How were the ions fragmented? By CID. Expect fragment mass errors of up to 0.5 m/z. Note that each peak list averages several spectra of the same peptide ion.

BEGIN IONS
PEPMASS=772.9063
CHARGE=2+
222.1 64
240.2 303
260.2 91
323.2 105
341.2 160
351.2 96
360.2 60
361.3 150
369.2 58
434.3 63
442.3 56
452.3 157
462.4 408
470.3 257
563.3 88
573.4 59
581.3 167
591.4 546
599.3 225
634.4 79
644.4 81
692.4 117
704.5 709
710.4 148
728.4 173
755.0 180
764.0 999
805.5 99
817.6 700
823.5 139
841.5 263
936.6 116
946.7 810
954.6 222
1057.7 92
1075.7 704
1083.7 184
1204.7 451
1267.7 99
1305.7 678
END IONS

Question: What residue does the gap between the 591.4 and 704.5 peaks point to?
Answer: Gap of 113.1 observed, consistent with residue mass 113.1 for leucine or isoleucine (L/I).

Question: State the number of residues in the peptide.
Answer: Peptide length = 13 residues.

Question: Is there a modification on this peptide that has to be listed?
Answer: Yes, list cyclisation to pyroglutamate on Q1.

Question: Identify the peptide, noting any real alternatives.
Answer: Q[-17.0265]KTEEELLETTLK (99%)

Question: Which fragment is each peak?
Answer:
222.1 → b2-H2O
240.2 → b2
260.2 → y2
323.2 → b3-H2O
341.2 → b3
361.3 → y3
442.3 → a4
452.3 → b4-H2O
462.4 → y4
470.3 → b4
573.4 → y5-H2O
581.3 → b5-H2O
591.4 → y5
599.3 → b5
634.4 → b11-H2O++
644.4 → y11-H2O++
704.5 → y6
710.4 → b6-H2O
728.4 → b6
764.0 → precursor-H2O++
817.6 → y7
823.5 → b7-H2O
841.5 → b7
936.6 → b8-H2O
946.7 → y8
954.6 → b8
1057.7 → y9-H2O
1075.7 → y9
1083.7 → b9
1204.7 → y10
1267.7 → b11-H2O
1305.7 → y11

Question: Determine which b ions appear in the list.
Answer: b2, b3, b4, b5, b6, b7, b8 and b9.

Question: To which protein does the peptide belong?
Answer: Carboxylesterase 1E (Ces1e, Q63108), residues 287 to 299.

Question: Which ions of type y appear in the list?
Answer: y2, y3, y4, y5, y6, y7, y8, y9, y10 and y11.